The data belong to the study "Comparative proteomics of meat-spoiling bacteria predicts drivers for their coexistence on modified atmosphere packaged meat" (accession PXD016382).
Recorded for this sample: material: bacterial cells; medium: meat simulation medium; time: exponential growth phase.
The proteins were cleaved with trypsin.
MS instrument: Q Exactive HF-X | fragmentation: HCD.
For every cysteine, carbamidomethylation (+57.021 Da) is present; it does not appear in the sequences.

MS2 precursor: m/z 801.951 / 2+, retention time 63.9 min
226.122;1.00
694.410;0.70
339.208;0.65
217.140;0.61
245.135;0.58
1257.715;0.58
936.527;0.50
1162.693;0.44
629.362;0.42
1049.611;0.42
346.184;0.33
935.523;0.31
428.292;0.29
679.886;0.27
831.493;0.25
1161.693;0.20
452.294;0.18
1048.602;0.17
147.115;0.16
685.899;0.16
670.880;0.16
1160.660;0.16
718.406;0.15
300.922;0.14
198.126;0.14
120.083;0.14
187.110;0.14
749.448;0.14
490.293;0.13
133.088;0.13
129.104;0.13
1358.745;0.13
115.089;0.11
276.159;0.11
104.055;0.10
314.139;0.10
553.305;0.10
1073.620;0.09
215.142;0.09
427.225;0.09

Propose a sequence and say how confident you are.
MLTPSEILEVTIEK
Chance of being right: 99%

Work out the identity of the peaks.
imm M	104.055
y1-H2O	129.104
y1	147.115
a2	217.140
b2	245.135
y2	276.159
int PSE	314.139
b3	346.184
int PSEI	427.225
y4	490.293
y11²⁺	629.362
y12-H2O²⁺	670.880
y12²⁺	679.886
y6	718.406
y7	831.493
y9	1073.620
y10	1160.660
y11	1257.715
y12	1358.745

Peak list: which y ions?
y1, y2, y4, y6, y7, y9, y10, y11 and y12.

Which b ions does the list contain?
b2 and b3.

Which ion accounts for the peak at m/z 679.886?
The peak at m/z 679.886 is the ion y12²⁺, which here means the last 12 residues (TPSEILEVTIEK), charge 2+.

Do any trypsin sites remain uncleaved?
Count: 0.